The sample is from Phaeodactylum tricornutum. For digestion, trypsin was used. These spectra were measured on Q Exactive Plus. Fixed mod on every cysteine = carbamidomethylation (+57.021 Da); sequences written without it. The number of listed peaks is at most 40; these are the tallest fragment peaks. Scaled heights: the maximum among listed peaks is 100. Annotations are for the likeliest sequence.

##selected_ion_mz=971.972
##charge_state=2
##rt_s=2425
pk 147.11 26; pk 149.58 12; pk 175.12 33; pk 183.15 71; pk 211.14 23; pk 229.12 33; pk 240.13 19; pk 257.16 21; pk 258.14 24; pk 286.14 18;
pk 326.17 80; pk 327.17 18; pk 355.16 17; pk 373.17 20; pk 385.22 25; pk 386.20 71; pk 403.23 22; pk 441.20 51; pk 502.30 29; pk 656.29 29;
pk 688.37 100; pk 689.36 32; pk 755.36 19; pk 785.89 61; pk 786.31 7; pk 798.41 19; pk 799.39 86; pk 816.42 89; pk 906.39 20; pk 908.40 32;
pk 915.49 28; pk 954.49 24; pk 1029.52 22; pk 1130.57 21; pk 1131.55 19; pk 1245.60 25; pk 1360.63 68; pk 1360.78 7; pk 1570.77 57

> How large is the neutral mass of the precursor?
1941.929 Da, found by subtracting 1.00728 from the m/z and multiplying the difference by 2.

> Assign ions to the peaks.
y1 147.11
y3 403.23
y4 502.30
y7 816.42
y8 915.49
y9 1029.52
y10 1130.57
y11 1245.60
y12 1360.63
y14 1570.77
y14^2 785.89
b2 229.12
b3 286.14
b4 373.17
y2-18 257.16
y3-18 385.22
y3-17 386.20
y7-18 798.41
y7-17 799.39
b4-18 355.16
a3 258.14
int PL 211.14
int PLD 326.17
int PLDD 441.20
int PLDDTN 656.29

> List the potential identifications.
IDGSPLDDTNVQGEVQQK - 0.99

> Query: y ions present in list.
y1, y3, y4, y7, y8, y9, y10, y11, y12 and y14.

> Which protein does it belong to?
Fructose-1,6-bisphosphatase, cytosolic (FBPC1, B7FPX3), residues 125 to 142.